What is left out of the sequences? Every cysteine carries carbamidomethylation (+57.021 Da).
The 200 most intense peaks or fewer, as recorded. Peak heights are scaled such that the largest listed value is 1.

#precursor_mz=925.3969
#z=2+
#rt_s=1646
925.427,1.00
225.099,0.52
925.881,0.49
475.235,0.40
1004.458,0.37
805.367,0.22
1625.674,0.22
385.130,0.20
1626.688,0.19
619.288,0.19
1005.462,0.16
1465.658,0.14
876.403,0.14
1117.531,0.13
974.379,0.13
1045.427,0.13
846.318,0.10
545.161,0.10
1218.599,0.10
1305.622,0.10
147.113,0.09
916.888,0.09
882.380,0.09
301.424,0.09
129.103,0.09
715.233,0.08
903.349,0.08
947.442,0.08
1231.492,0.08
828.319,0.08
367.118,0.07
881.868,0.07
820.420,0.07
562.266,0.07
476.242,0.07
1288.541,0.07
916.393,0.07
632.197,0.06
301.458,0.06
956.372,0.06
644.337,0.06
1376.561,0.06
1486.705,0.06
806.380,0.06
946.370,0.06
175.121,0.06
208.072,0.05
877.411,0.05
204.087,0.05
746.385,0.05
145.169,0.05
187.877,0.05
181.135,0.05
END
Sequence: SHCCSTLGAAWGSPCAK
Conf.: high
Monoisotopic mass: 1848.7706 Da
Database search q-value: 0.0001
Species: Danio rerio
Observed mass: 1848.779 Da
Order taken from the database: P14-A16
Assignments: 129.103 y(1)-H2O, 147.113 y(1), 225.099 b(2), 367.118 b(3)-H2O, 385.130 b(3), 475.235 y(4), 476.242 y(4) 13C, 545.161 b(4), 562.266 y(5), 619.288 y(6), 632.197 b(5), 715.233 b(6)-H2O, 805.367 y(7), 828.319 b(7)-H2O, 846.318 b(7), 876.403 y(8), 877.411 y(8) 13C, 881.868 y(16)²⁺, 903.349 b(8), 916.393 parent-H2O²⁺, 916.888 parent-NH3²⁺, 947.442 y(9), 956.372 b(9)-H2O, 974.379 b(9), 1004.458 y(10), 1005.462 y(10) 13C, 1045.427 b(10), 1117.531 y(11), 1218.599 y(12), 1231.492 b(11), 1288.541 b(12), 1305.622 y(13), 1465.658 y(14), 1625.674 y(15), 1626.688 y(15) 13C

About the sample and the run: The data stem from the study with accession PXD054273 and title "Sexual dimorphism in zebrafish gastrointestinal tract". Species: Danio rerio. Sample details: material: gastrointestinal tract. The peptides come from proteins digested with trypsin. Setup: Q Exactive HF, HCD.